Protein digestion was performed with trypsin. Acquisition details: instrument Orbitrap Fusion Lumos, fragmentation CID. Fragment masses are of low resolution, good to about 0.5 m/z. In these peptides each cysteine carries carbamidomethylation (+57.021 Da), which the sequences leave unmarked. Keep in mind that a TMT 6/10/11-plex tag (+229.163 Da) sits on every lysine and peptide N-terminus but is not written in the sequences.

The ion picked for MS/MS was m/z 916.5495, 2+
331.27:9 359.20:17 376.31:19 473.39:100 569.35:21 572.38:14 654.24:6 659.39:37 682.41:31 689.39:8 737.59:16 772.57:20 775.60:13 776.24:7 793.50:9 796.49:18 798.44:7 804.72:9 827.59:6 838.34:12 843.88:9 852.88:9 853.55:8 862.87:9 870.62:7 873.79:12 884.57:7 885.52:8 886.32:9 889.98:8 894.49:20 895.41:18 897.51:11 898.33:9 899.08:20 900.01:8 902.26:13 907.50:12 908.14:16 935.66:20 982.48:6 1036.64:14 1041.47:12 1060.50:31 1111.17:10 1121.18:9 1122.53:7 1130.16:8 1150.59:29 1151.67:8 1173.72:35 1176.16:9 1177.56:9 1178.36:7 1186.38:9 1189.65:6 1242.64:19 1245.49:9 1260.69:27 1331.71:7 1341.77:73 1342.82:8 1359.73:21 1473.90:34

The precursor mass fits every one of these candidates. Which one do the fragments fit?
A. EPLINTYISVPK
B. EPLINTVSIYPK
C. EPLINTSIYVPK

A = EPLINTYISVPK. Counting the matched b and y ions gives 20 for A, 14 for B and 16 for C.

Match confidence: secure
Assigned peaks: a1 (331.27), b1 (359.20), y1 (376.31), y2 (473.39), b3 (569.35), y3 (572.38), y4 (659.39), b4 (682.41), y10 2+ (689.39), y11 2+ (737.59), y5 (772.57), b5 (796.49), b6 (897.51), p-H2O 2+ (907.50), y6 (935.66), y7 (1036.64), b7 (1060.50), y8 (1150.59), y8 13C (1151.67), b8 (1173.72), b9-H2O (1242.64), b9 (1260.69), a10 (1331.71), b10-H2O (1341.77), b10-H2O 13C (1342.82), b10 (1359.73), y11 (1473.90)